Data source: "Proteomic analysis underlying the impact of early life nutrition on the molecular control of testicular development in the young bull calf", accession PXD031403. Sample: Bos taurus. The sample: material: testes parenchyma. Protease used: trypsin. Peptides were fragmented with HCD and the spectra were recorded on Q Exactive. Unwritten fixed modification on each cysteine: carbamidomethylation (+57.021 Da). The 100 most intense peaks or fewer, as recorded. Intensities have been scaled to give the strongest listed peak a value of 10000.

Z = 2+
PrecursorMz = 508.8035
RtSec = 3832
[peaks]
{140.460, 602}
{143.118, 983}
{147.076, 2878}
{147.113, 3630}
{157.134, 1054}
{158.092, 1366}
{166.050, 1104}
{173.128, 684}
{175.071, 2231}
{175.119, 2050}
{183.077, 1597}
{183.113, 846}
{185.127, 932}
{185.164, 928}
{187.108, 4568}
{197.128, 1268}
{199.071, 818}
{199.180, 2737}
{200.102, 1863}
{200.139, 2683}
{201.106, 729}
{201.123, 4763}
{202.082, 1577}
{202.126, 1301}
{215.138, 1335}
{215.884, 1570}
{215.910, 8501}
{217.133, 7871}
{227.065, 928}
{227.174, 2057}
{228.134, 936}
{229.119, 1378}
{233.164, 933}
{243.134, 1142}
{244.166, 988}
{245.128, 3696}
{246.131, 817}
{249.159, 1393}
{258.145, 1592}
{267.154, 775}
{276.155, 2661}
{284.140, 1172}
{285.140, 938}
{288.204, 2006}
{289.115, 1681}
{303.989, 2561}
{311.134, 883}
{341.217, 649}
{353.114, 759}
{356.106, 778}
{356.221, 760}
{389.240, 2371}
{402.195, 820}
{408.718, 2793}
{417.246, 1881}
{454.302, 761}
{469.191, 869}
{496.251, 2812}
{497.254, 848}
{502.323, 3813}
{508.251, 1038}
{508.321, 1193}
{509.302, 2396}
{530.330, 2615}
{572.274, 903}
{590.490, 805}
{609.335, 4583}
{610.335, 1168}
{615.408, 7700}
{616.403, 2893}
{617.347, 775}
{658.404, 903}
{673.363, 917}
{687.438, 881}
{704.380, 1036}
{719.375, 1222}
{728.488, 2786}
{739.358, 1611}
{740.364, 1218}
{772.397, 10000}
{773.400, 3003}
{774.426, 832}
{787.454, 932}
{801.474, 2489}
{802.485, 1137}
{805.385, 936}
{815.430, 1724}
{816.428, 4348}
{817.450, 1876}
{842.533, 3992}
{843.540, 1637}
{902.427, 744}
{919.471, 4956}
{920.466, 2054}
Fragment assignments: 147.08 = a2 | 147.11 = y1 | 175.07 = b2 | 258.15 = y2-H2O | 276.16 = y2 | 289.12 = b3 | 341.22 = int NIL | 356.22 = int LLE | 389.24 = y3 | 402.20 = b4 | 454.30 = int NILL | 502.32 = y4 | 615.41 = y5 | 728.49 = y6 | 842.53 = y7 | 843.54 = y7 iso1
Proposed peptide: SSNILLLEK
Match confidence: 0.99
Share of listed intensity explained: 21%
Backbone bonds with an ion: 7 of 8
Protein match: Mitogen-activated protein kinase kinase kinase (MAP3K21, E1BFV2)
Precursor neutral mass: 1015.592 Da
Residues whose order the peaks leave open: none